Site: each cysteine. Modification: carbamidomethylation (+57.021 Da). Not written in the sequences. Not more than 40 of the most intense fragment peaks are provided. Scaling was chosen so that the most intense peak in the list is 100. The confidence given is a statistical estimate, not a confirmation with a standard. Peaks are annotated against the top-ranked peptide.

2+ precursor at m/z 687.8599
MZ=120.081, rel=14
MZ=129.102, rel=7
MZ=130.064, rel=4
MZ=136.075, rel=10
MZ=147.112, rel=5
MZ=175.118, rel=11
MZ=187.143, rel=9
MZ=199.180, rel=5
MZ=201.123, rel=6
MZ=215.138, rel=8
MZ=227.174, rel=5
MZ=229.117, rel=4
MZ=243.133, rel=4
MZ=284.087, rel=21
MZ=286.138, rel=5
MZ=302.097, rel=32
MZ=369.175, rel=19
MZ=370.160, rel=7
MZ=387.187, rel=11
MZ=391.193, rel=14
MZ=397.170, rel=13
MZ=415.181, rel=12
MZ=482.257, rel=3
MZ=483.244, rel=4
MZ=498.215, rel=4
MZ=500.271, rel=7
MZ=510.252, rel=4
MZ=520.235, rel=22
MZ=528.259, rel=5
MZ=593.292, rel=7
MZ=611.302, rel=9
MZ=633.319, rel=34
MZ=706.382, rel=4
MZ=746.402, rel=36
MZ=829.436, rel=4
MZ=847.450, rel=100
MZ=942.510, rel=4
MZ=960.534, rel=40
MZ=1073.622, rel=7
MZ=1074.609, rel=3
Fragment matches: y1+ (175.118) | LT-CO internal (187.143) | LL-CO internal (199.180) | DL-CO internal (201.123) | LT internal (215.138) | LL internal (227.174) | DL internal (229.117) | LE internal (243.133) | b3-H2O+ (284.087) | GDL internal (286.138) | b3+ (302.097) | a4+ (387.187) | y3+ (391.193) | b4-H2O+ (397.170) | b4+ (415.181) | a5+ (500.271) | b5-H2O+ (510.252) | y4+ (520.235) | b5+ (528.259) | b6-H2O+ (611.302) | y5+ (633.319) | y6+ (746.402) | y7-H2O+ (829.436) | y7+ (847.450) | y8+ (960.534) | y9+ (1073.622)
Shortlist: {"EGDLLTLLESER": 0.99}
Formula: C58H99N15O23
Theoretical neutral mass: 1373.7038 Da
Share of listed intensity explained: 82%
Protein match: Small ribosomal subunit protein eS28 (100114027, A0A7M7LJU3)

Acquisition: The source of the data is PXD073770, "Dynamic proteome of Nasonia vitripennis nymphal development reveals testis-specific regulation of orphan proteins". Taxon: Nasonia vitripennis. Digestion of the proteins employed trypsin. The mass spectrometer was Q Exactive HF.